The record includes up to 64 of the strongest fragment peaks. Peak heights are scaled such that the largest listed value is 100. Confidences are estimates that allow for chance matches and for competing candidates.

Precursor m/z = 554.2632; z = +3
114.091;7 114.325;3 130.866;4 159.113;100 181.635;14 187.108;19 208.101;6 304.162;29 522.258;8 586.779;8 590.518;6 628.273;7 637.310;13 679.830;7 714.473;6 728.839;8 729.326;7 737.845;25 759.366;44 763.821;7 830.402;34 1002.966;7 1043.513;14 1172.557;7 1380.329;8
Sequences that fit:
1) SVSNTENVAPKDDER, 0.99
Modifications: none | Elemental formula: C66H109N21O29 | Theoretical neutral mass: 1659.7700 Da | Cleavages seen: 7 of 14 | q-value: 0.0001 | Measured neutral mass: 1659.768 Da | Cleavage: one end was not made by the enzyme | Residues the ladder does not order: S1-V2, S3-N4, N7-V8, P10-D13, E14-R15
Assignments:
114.091;7(unknown) 114.325;3(unknown) 130.866;4(unknown) 159.113;100(a2) 181.635;14(unknown) 187.108;19(b2) 208.101;6(unknown) 304.162;29(y2) 522.258;8(y9^2) 586.779;8(y10^2) 590.518;6(unknown) 628.273;7(unknown) 637.310;13(y11^2) 679.830;7(unknown) 714.473;6(unknown) 728.839;8(y13-H2O^2) 729.326;7(y13-NH3^2) 737.845;25(y13^2) 759.366;44(y6) 763.821;7(unknown) 830.402;34(y7) 1002.966;7(unknown) 1043.513;14(y9) 1172.557;7(y10) 1380.329;8(unknown)

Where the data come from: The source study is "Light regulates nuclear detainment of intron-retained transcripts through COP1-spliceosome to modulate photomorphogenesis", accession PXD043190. The sample under study is from Arabidopsis thaliana. Sample details: genotype: DCS1 overexpression (YFP tag); treatment: immunoprecipitation bait DCS1 (YFP tag). Cleavage enzyme: trypsin. Run on Orbitrap Fusion, fragmented with HCD.